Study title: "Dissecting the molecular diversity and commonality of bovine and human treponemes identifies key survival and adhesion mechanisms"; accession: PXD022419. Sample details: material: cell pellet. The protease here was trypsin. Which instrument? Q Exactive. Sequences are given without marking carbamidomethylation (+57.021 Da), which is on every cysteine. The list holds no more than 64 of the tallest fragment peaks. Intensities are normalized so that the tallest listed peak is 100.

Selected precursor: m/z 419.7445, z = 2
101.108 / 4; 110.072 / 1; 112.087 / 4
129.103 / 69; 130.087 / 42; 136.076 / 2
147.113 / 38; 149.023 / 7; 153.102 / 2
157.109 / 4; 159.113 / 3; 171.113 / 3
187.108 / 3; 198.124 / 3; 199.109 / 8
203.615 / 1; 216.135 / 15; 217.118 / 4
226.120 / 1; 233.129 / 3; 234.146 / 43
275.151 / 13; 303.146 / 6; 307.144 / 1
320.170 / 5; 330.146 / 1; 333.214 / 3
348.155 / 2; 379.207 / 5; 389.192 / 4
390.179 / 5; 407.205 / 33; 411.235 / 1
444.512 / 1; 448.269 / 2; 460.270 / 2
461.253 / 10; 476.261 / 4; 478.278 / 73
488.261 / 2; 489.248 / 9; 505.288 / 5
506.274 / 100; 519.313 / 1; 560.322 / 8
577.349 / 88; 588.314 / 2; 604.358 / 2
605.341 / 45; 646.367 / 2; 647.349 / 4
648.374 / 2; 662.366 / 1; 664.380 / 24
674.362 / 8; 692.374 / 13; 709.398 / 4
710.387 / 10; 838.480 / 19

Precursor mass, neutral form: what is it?
Neutral mass: 837.474 Da; formula: (m/z − 1.00728) × 2.

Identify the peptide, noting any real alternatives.
RYSVVSK
Confidence: high

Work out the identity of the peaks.
147.113 is y1; 234.146 is y2; 333.214 is y3; 519.313 is y5; 320.170 is b2; 407.205 is b3; 506.274 is b4; 605.341 is b5; 692.374 is b6; 129.103 is y1-H2O; 130.087 is y1-NH3; 216.135 is y2-H2O; 217.118 is y2-NH3; 303.146 is b2-NH3; 389.192 is b3-H2O; 390.179 is b3-NH3; 488.261 is b4-H2O; 489.248 is b4-NH3; 588.314 is b5-NH3; 674.362 is b6-H2O; 379.207 is a3; 478.278 is a4; 577.349 is a5; 664.380 is a6; 838.480 is prec; 159.113 is int. SV-CO; 187.108 is int. SV; 101.108 is immonium K; 112.087 is immonium R-NH3; 136.076 is immonium Y